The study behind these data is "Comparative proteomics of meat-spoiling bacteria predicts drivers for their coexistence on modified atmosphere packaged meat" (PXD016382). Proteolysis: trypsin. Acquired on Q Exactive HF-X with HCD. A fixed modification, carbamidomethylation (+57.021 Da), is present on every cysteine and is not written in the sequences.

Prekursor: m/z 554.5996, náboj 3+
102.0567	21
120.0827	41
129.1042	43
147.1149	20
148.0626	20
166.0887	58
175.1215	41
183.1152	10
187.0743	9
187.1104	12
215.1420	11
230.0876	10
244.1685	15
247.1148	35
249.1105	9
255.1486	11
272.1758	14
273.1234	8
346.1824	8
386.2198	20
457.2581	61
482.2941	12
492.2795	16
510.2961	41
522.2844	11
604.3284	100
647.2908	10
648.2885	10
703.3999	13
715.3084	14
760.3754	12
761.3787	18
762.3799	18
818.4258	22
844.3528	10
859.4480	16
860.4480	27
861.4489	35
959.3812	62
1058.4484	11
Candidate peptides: {"EREENGEDVFANPR": "90%"}
Modifications: none | Molecular formula: C68H104N22O27 | Monoisotopic mass: 1660.7441 Da | Precursor error: +19.7 ppm | Share of listed intensity explained: 48% | Observed mass: 1660.777 Da | Order not shown by the fragments: E1-G6
What each peak is:
102.0567: a1
120.0827: imm(F)
175.1215: y1
187.0743: int(GE)
255.1486: y2-17
272.1758: y2
386.2198: y3
457.2581: y4
604.3284: y5
703.3999: y6
715.3084: b6
818.4258: y7
844.3528: b7
959.3812: b8
1058.4484: b9
Probable co-eluting peptide: VM[Oxidation]VICENPK (2+), giving y1 147.1149, y2 244.1685, b2 247.1148, b3 346.1824, y5 647.2908, y6 760.3754, y7 859.4480